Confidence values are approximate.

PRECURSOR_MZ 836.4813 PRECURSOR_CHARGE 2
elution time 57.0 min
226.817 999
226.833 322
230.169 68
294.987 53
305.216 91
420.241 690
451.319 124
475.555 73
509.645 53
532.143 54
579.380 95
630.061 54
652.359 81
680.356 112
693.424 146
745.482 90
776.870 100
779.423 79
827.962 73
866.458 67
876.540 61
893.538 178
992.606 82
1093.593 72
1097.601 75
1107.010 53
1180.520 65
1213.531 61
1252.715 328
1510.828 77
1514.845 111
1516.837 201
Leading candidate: [TMTpro]-DPYVSINQK[TMTpro]
Reliability: secure, 99%
Modified residues: a TMTpro tag on the N-terminus and a TMTpro tag on K9 | Molecular formula: C63[13C]14H124N14[15N]4O22 | Cleavages seen: 7 of 8 | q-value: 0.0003
Labelled peaks: 451.319 y1, 579.380 y2, 693.424 y3, 893.538 y5, 992.606 y6, 1252.715 y8, 420.241 b1, 680.356 b3, 779.423 b4, 866.458 b5, 1093.593 b7, 652.359 a3, 827.962 parent-NH3^2, 305.216 tag ion

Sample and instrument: The sample material stems from Bdellovibrio bacteriovorus HD100. Sample details: strain: HD100 and K-12 MG1655; material: cell pellet; genotype: wild type; medium: Ca/HEPES buffer. Peptides were produced with trypsin as the protease. The peptides were measured on Orbitrap Fusion Lumos.